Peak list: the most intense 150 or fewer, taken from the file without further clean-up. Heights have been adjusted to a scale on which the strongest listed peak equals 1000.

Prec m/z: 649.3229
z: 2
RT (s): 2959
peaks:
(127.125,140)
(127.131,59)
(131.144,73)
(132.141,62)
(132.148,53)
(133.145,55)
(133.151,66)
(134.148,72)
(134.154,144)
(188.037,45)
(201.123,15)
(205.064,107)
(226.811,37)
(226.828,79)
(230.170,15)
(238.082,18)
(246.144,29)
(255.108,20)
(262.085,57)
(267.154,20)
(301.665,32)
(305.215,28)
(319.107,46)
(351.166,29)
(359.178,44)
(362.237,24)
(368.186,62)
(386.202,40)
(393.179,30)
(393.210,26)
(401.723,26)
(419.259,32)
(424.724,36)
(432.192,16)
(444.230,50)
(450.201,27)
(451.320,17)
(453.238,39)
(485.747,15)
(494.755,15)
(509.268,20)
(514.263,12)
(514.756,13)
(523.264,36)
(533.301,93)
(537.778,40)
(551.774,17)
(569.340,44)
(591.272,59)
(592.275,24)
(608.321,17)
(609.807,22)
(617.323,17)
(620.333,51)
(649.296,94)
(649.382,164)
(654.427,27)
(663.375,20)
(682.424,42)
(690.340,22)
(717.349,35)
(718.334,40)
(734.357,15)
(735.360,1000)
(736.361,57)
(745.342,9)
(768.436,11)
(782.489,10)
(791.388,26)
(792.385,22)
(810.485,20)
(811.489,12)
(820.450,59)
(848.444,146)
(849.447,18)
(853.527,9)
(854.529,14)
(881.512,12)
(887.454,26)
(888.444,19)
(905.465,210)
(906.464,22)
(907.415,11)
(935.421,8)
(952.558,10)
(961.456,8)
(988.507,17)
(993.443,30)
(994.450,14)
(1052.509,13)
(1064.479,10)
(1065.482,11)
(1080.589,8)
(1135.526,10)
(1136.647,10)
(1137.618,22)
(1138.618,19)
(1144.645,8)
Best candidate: [+304.2071]-GGNSDIGM[+15.9949]GGI (prob. 0.99)
PTMs: a TMTpro tag on the N-terminus and oxidation on M8
Chemical formula: C46[13C]7H89N13[15N]2O20S
Error: +0.6 ppm
Explained intensity: 64%
From protein: Putative transcriptional regulator, LuxR family (Bd1826, Q6MM22)
Protein's organism: Bdellovibrio bacteriovorus
Precursor neutral mass: 1296.631 Da
Annotated peaks:
* 127.125 = reporter
* 127.131 = reporter
* 131.144 = reporter
* 132.141 = reporter
* 132.148 = reporter
* 133.145 = reporter
* 133.151 = reporter
* 134.148 = reporter
* 134.154 = reporter
* 205.064 = internal GM[+15.9949]
* 246.144 = y(3)+
* 262.085 = internal GM[+15.9949]G
* 305.215 = cleaved tag
* 319.107 = internal GM[+15.9949]GG
* 362.237 = b(1)+
* 386.202 = y(5)-CH4SO+
* 393.179 = y(4)+
* 419.259 = b(2)+
* 450.201 = y(5)+
* 533.301 = b(3)+
* 617.323 = prec-CH4SO++
* 620.333 = b(4)+
* 717.349 = b(5)-H2O+
* 718.334 = b(5)-NH3+
* 735.360 = b(5)+
* 736.361 = b(5)+ iso1
* 820.450 = a(6)+
* 848.444 = b(6)+
* 849.447 = b(6)+ iso1
* 887.454 = b(7)-H2O+
* 888.444 = b(7)-NH3+
* 905.465 = b(7)+
* 906.464 = b(7)+ iso1
* 988.507 = b(8)-CH4SO+
* 1052.509 = b(8)+

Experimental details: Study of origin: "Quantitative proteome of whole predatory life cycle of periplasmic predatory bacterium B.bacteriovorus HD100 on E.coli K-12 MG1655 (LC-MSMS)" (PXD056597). The origin of the sample is Bdellovibrio bacteriovorus HD100. Conditions of this sample: strain: HD100 and K-12 MG1655; material: cell pellet; genotype: wild type; medium: Ca/HEPES buffer. The protein sample was treated with trypsin for digestion. Acquisition instrument: Orbitrap Fusion Lumos.